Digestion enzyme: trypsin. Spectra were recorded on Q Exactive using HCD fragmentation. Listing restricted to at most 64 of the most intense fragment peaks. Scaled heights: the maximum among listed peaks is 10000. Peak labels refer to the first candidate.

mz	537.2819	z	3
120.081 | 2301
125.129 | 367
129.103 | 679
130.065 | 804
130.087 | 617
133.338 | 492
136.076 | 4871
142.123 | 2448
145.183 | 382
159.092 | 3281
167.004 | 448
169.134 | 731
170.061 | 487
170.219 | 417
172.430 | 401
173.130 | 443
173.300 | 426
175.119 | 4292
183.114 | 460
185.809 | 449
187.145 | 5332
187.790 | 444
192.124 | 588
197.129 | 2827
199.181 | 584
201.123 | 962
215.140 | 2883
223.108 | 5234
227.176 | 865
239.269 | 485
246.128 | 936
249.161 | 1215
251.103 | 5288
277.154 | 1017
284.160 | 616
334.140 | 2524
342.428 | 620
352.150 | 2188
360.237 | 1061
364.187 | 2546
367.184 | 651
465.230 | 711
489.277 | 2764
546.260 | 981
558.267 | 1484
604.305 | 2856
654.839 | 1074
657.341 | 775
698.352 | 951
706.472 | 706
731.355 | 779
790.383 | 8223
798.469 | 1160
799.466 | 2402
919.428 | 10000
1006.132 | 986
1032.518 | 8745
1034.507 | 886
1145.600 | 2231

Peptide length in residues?
13 residues long.

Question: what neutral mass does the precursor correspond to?
The m/z less the proton mass (1.00728), all multiplied by 3, is 1608.824 Da.

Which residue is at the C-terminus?
R, that is, arginine.

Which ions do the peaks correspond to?
- 136.076: imm. Y
- 159.092: imm. W
- 175.119: y(1)
- 187.145: a(2)
- 197.129: b(2)-18
- 199.181: internal LL-28
- 215.140: b(2)
- 223.108: internal SY-28
- 227.176: internal LL
- 249.161: internal YL-28
- 251.103: internal SY
- 277.154: internal YL
- 284.160: b(3)-18
- 334.140: internal TSY-18
- 352.150: internal TSY
- 360.237: y(3)
- 364.187: internal SYL
- 465.230: b(4)
- 489.277: y(4)
- 604.305: y(5)
- 654.839: y(10)(2+)
- 698.352: y(11)(2+)
- 790.383: y(6)
- 919.428: y(7)
- 1032.518: y(8)
- 1145.600: y(9)

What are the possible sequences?
1. ITSYLLEWDEGKR - near certain

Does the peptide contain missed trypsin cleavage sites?
The count is 1, after K12.

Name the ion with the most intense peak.
The identity of the m/z 919.428 peak is y(7): the last 7 residues (EWDEGKR), charge 1+.

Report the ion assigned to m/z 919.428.
m/z 919.428 is due to y(7), that is, the last 7 residues (EWDEGKR), charge 1+.

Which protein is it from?
Fibronectin type III domain-containing protein 3B (Fndc3b, Q6NWW9), residues 412 to 424.